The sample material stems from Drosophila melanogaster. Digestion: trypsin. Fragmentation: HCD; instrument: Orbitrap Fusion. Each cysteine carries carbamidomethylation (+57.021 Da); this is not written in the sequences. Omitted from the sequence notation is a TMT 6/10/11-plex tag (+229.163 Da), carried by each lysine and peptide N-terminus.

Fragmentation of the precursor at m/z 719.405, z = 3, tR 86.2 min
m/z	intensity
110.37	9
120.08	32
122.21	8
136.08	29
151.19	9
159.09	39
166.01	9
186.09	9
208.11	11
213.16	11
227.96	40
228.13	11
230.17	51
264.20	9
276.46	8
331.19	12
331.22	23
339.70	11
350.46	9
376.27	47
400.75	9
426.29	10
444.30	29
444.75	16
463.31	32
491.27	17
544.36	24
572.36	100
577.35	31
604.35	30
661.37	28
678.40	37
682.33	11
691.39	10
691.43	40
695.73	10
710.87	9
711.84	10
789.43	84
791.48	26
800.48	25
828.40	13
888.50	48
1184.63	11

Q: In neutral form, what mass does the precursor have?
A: The expression (m/z − 1.00728) × 3 evaluates to 2155.193 Da.

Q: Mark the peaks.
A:
* 136.08 = imm Y
* 186.09 = int(GQ)
* 213.16 = int(VI)
* 228.13 = int(QV)
* 230.17 = tag ion
* 331.19 = y4-NH3(2+)
* 339.70 = y4(2+)
* 376.27 = y1
* 463.31 = y2
* 491.27 = b3
* 577.35 = y3
* 604.35 = b4
* 661.37 = b5
* 678.40 = y4
* 789.43 = b6
* 791.48 = y5
* 888.50 = b7

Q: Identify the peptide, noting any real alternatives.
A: SSSIGQVINSYLTNSK (prob. 99%)

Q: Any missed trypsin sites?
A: Count: 0.